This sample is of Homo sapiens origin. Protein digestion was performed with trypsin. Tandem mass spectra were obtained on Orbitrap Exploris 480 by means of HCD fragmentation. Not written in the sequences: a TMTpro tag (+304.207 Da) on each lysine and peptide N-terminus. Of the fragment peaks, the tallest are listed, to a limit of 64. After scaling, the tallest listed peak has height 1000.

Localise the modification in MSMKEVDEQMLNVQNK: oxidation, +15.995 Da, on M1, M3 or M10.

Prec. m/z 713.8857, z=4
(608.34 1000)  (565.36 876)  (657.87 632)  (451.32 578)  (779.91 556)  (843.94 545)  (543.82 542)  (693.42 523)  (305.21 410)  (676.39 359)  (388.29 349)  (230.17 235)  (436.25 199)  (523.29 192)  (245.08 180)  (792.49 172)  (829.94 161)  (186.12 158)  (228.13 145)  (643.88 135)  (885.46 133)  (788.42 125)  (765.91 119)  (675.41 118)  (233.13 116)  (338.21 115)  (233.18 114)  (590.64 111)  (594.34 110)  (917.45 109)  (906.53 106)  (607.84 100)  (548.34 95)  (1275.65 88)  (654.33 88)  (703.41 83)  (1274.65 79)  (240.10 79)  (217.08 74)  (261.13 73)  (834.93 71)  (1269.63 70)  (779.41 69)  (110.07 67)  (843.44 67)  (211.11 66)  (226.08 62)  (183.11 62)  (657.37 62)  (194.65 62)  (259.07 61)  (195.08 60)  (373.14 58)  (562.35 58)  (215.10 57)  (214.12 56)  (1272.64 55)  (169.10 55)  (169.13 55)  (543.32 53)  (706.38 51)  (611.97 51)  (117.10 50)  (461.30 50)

It is M10, and not M3, that fits b5++ at 608.34, b6++ at 657.87 and b8++ at 779.91. Localization to M10 is in line with b5++ at 608.34, b6++ at 657.87 and b8++ at 779.91; localization to M1 is not. The position is M10, as in MSMKEVDEQM(+15.99)LNVQNK.

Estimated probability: 99%
Fragment matches:
ion	m/z
y1	451.32
y2	565.36
y3	693.42
y4	792.49
y5	906.53
b1	436.25
b2	523.29
b3	654.33
b4++	543.82
b5++	608.34
b6++	657.87
b8++	779.91
b9++	843.94
b10++	917.45
y2-NH3	548.34
y3-H2O	675.41
y3-NH3	676.39
b7-H2O++	706.38
b9-H2O++	834.93
int(NV-CO)	186.12
int(NV)	214.12
int(VD)	215.10
int(DE-CO)	217.08
int(LN)	228.13
int(M(+15.99)L-CO)	233.13
int(DE)	245.08
int(M(+15.99)L)	261.13
int(DEQ)	373.14
int(KE)	562.35
cleaved tag	305.21